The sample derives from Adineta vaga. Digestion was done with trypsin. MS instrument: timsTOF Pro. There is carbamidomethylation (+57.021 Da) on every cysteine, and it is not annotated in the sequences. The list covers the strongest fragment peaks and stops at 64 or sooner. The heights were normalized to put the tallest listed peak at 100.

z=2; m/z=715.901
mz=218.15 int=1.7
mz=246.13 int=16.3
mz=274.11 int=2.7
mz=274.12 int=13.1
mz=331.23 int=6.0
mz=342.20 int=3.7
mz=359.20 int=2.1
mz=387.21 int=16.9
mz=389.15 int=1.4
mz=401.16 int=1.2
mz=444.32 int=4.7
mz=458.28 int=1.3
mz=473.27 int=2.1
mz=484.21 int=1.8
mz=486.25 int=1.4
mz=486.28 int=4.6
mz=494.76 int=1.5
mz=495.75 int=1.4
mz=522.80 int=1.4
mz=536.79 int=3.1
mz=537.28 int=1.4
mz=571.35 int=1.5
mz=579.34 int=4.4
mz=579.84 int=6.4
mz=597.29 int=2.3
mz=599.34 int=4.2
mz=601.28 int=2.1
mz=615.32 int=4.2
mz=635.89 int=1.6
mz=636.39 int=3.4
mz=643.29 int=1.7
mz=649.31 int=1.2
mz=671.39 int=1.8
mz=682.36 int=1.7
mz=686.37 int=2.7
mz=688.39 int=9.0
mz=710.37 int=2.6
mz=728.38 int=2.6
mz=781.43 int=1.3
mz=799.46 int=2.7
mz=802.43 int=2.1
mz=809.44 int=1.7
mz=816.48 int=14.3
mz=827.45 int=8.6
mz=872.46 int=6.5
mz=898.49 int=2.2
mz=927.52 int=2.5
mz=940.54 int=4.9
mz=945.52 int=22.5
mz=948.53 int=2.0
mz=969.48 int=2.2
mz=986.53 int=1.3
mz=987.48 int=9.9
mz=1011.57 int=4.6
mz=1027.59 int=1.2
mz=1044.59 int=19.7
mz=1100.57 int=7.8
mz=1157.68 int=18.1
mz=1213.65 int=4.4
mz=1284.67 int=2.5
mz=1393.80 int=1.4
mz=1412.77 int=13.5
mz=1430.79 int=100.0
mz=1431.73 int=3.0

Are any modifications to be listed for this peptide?
None.

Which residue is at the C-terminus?
Lysine (K)

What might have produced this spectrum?
CLLVEKEDILAK 0.99

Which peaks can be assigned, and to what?
218.15 y2 +AK; 331.23 y3 +L; 444.32 y4 +I; 688.39 y6 +ED; 816.48 y7 +K; 945.52 y8 +E; 473.27 y8++; 1044.59 y9 +V; 522.80 y9++; 1157.68 y10 +L; 579.34 y10++; 635.89 y11++ +L; 274.12 b2 +CL; 387.21 b3 +L; 486.28 b4 +V; 615.32 b5 +E; 872.46 b7 +KE; 987.48 b8 +D; 1100.57 b9 +I; 1213.65 b10 +L; 1284.67 b11 +A; 799.46 y7-NH3; 927.52 y8-H2O; 969.48 b8-H2O; 246.13 a2; 458.28 a4; 1430.79 p; 342.20 LVE internal; 486.25 VEKE internal

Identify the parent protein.
L-2-hydroxyglutarate dehydrogenase, mitochondrial (XAT740_LOCUS32932, A0A815JLS2, Adineta ricciae), residues 31 to 42; the same sequence is also encoded elsewhere (other genes: 2).

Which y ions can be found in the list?
y2, y3, y4, y6, y7, y8, y9, y10 and y11.

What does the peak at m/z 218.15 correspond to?
m/z 218.15 is due to y2, that is, the last 2 residues (AK), charge 1+.

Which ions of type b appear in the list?
b2, b3, b4, b5, b7, b8, b9, b10 and b11.